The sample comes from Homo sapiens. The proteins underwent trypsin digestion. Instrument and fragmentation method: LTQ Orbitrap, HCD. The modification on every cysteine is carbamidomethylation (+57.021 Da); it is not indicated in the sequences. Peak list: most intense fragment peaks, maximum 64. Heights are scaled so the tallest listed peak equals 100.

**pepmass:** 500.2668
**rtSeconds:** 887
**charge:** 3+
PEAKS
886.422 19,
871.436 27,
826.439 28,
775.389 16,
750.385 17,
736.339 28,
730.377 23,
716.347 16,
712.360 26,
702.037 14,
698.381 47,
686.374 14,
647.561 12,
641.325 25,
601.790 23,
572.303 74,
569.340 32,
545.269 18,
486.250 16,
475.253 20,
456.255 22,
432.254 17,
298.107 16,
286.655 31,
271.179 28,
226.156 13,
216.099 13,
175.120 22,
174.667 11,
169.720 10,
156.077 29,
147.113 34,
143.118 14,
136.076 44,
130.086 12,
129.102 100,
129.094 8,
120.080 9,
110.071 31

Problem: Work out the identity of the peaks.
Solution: y(1) +K (147.113), y(5) (475.253), y(6) +P (572.303), y(6)^2 (286.655), y(8) +GT (730.377), b(4) (456.255), b(5) +L (569.340), b(6) +E (698.381), b(8) +AG (826.439), y(1)-H2O (129.102), y(1)-NH3 (130.086), y(8)-H2O (712.360)

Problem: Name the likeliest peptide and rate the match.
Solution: LREGLEAGTPAAGEK
Confidence: confident, 99%

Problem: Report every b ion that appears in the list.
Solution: b4, b5, b6 and b8.

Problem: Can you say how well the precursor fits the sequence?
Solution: The theoretical value, m/z 500.2669, yields a relative error of -0.1 ppm.

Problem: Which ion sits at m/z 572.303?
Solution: It is y(6) at m/z 572.303: the last 6 residues (PAAGEK), charge 1+.